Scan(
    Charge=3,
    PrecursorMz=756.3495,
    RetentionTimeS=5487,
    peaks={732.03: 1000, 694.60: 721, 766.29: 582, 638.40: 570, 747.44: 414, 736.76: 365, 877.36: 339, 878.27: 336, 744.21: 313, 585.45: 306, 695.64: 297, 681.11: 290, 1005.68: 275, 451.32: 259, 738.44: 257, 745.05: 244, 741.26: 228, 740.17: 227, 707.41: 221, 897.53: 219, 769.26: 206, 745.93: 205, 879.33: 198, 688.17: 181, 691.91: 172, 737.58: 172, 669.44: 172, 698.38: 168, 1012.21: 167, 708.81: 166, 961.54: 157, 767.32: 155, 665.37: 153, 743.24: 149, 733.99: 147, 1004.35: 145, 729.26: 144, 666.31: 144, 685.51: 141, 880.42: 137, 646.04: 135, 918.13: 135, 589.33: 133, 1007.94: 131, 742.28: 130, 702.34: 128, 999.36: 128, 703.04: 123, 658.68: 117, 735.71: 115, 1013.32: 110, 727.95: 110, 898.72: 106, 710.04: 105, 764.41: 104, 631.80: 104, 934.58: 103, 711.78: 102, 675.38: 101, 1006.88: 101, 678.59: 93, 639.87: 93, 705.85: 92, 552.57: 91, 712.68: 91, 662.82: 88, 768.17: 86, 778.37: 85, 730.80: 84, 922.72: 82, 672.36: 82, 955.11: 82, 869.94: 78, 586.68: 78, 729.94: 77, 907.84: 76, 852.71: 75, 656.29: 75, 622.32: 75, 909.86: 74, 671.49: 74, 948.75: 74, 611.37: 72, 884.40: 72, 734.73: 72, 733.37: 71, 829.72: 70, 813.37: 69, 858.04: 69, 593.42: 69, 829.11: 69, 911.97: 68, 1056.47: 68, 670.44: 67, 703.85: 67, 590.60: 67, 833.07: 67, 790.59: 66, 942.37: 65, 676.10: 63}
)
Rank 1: (+304.21)-S(+79.97)M(+15.99)LWQGDGLLPDTAEPH
Confidence: low
Close rivals: nothing close
Interpreted peaks:
589.33 b8-H3PO4++
611.37 y12++
638.40 b8++
675.38 y13++
694.60 b9++
702.34 b10-H3PO4++
732.03 b3
766.29 y7
767.32 y7 13C
907.84 b13++
1007.94 b15++ or b16-H3PO4++
1056.47 b16++

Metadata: Derived from Mus musculus. Conditions of this sample: strain: Collaborative Cross strains (mixed in multiplex); material: kidney; treatment: fasted 6 hours; extract: Fe-NTA phosphopeptide enrichment; multiplexed samples: male and female mice of 58 Collaborative Cross strains plus pooled reference. The protein sample was treated with trypsin for digestion. MS2 fragmentation method: CID. Expect fragment mass errors of up to 0.5 m/z.